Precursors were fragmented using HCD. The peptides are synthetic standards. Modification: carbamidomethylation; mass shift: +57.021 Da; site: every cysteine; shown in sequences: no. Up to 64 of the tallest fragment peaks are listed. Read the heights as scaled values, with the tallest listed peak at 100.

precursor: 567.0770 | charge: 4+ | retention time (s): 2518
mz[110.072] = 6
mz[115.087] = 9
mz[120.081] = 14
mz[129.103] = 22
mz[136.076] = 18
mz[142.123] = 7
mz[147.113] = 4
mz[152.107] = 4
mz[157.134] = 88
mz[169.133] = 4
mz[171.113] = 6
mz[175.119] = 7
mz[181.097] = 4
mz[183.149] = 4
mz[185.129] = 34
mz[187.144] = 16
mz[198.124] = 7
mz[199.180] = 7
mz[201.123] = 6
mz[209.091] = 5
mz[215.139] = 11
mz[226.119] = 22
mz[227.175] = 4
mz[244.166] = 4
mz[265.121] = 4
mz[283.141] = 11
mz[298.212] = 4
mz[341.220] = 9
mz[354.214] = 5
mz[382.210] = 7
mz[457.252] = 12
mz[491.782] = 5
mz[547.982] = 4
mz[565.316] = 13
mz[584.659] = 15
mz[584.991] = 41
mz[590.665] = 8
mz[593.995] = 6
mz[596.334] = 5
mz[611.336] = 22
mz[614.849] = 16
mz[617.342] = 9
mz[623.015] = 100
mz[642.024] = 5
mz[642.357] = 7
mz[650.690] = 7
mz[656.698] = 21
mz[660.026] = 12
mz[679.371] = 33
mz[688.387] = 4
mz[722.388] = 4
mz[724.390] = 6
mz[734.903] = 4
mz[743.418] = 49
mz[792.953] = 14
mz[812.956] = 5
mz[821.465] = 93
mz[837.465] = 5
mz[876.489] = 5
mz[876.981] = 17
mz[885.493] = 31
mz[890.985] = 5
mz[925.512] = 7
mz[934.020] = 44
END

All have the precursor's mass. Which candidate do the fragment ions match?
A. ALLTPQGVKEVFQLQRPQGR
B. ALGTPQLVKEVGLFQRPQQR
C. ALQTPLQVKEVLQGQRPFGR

Choice A (ALLTPQGVKEVFQLQRPQGR).

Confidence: 0.99
Annotated peaks: 175.119 -> y1, 457.252 -> y4, 491.782 -> y8++, 565.316 -> y9++, 614.849 -> y10++, 679.371 -> y11++, 743.418 -> y12++, 792.953 -> y13++, 821.465 -> y14++, 547.982 -> y14+++, 885.493 -> y15++, 590.665 -> y15+++, 934.020 -> y16++, 623.015 -> y16+++, 656.698 -> y17+++, 185.129 -> b2, 298.212 -> b3, 724.390 -> y6-NH3, 837.465 -> y7-NH3, 734.903 -> y12-NH3++, 812.956 -> y14-NH3++, 876.489 -> y15-H2O++, 876.981 -> y15-NH3++, 925.512 -> y16-NH3++, 157.134 -> a2, 187.144 -> int LT-CO, 198.124 -> int PQ-CO, 199.180 -> int LL-CO, 215.139 -> int LT, 226.119 -> int PQ, 227.175 -> int LL, 283.141 -> int PQG, 382.210 -> int PQGV, 120.081 -> imm. F